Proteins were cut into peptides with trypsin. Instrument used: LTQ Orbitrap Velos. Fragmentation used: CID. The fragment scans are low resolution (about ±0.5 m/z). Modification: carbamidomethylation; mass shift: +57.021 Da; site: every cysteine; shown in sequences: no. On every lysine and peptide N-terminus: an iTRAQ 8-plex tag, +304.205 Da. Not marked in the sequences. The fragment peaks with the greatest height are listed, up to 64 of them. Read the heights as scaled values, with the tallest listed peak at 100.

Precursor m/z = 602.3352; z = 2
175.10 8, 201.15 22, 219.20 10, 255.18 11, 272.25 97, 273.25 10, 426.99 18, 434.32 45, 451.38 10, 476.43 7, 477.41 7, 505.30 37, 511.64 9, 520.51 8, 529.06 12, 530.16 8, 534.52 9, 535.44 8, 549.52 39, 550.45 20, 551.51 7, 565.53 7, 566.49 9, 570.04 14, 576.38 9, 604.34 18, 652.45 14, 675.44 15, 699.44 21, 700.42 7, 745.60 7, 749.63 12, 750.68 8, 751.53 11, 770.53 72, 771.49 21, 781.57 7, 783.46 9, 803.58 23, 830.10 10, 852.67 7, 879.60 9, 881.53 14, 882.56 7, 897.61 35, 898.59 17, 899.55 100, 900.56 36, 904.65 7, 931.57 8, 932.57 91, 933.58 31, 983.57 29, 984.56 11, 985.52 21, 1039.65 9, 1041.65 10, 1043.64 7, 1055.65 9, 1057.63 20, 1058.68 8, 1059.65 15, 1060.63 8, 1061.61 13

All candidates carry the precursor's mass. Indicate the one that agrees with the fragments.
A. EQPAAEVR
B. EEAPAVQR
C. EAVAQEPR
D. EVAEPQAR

C, namely EAVAQEPR. Matched b and y ions per candidate: 4 for A, 4 for B, 11 for C and 5 for D.

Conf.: confident, 99%
Fragment assignments: y1 175.10, y2-NH3 255.18, y2 272.25, b1 434.32, b2 505.30, a3 576.38, b3 604.34, b4 675.44, y6 699.44, y6 isotope 700.42, y7 770.53, y7 isotope 771.49, b5 803.58, a6 904.65, b6 932.57, b6 isotope 933.58